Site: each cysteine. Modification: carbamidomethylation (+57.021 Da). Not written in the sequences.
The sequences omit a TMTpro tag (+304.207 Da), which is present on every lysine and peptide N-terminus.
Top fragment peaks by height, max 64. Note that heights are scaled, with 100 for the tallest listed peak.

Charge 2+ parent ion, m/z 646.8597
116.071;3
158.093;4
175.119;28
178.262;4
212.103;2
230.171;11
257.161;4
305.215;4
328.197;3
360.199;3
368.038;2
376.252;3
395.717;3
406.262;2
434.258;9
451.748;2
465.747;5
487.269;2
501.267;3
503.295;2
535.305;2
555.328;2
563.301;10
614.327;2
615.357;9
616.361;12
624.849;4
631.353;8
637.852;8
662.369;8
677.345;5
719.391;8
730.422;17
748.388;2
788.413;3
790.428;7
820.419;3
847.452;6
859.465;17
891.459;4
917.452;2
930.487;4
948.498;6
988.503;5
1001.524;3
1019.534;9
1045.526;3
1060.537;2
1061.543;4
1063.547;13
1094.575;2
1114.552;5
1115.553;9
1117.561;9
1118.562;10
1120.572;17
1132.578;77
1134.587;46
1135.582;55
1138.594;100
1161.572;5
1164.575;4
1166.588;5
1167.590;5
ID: EEVGAGTAVR (confidence 99%)
Monoisotopic mass: 1291.7057 Da
Precursor error: -0.6 ppm
Share of listed intensity explained: 27%
Cleavages seen: 9 of 9
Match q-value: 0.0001
Taxon: Mus musculus
Neutral mass: 1291.705 Da
Stretches of unproven order: none
Identified fragments: y1 175.12; y9 859.47; y8 730.42; b2 563.30; b8 1019.53; b1 434.26; y7 631.35; b3 662.37; b4 719.39; precursor-H2O(2+) 637.85; b5 790.43; b6 847.45; b7 948.50; y2-NH3 257.16; intact tag 305.22; b7-H2O 930.49; y1-NH3 158.09; b8-H2O 1001.52; y3-NH3 328.20; y5 503.30; a1 406.26; a2 535.31; y7-NH3 614.33

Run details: Organism: Mus musculus. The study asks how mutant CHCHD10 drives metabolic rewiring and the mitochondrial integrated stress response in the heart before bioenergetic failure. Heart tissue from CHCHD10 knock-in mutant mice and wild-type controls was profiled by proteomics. Experimental condition: material: heart. Proteins were proteolysed with trypsin. The mass spectrometer used was Orbitrap Fusion Lumos, with HCD as the fragmentation method.